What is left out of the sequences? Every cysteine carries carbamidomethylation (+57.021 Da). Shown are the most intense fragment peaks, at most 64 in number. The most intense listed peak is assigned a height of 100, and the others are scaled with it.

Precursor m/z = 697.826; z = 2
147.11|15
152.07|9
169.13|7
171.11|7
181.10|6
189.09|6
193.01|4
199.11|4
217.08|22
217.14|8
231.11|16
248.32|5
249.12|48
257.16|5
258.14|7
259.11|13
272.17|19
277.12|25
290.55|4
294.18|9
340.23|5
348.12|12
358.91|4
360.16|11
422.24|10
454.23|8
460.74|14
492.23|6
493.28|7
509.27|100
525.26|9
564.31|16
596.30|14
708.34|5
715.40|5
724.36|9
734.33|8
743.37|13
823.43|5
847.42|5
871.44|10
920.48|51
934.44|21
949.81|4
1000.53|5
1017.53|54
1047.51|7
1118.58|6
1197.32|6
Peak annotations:
147.11 → y1
189.09 → a2
217.08 → b2
348.12 → b3
492.23 → y4
734.33 → y6
847.42 → y7
934.44 → y8
ID: TDMLSLQNEESK
Confidence: 70%
Close rivals: TDMLSIQNEESK (confidence 30%)
Neutral mass: 1393.637 Da

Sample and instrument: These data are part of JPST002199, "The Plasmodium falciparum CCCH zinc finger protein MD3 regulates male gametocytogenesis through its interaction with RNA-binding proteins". Conditions of this sample: organism: Plasmodium falciparum. The proteins underwent trypsin digestion. The fragments were produced by HCD.